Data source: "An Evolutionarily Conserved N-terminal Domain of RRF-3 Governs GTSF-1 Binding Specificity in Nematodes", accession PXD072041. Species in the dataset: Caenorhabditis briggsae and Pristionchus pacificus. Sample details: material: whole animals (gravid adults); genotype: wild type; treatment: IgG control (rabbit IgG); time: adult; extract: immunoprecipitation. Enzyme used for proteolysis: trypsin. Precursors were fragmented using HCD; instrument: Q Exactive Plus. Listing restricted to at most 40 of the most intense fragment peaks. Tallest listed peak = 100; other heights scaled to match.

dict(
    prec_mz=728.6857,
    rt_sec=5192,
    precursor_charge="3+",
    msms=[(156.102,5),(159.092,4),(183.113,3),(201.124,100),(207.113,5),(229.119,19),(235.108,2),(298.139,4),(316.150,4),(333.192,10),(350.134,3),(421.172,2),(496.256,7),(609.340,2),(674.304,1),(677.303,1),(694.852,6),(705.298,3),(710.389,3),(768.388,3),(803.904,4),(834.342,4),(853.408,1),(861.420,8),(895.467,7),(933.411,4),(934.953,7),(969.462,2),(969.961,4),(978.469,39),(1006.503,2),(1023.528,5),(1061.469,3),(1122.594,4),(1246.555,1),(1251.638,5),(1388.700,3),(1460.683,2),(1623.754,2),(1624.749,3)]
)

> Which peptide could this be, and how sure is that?
1. DISFDAFHEVQGQTLYWK - 99%

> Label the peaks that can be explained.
{"y(2)": 333.192, "y(3)": 496.256, "y(4)": 609.340, "y(5)": 710.389, "y(7)": 895.467, "y(8)": 1023.528, "y(9)": 1122.594, "y(10)": 1251.638, "y(11)": 1388.700, "y(11)²⁺": 694.852, "y(12)²⁺": 768.388, "y(13)²⁺": 803.904, "y(14)²⁺": 861.420, "y(15)²⁺": 934.953, "y(16)²⁺": 978.469, "b(2)": 229.119, "b(3)": 316.150, "b(8)": 933.411, "y(8)-NH3": 1006.503, "y(16)-H2O²⁺": 969.462, "y(16)-NH3²⁺": 969.961, "b(3)-H2O": 298.139, "a(2)": 201.124, "internal-SF-CO": 207.113, "internal-SF": 235.108, "internal-SFD": 350.134, "internal-SFDA": 421.172, "immonium W": 159.092}

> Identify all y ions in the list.
y2, y3, y4, y5, y7, y8, y9, y10, y11, y12, y13, y14, y15 and y16.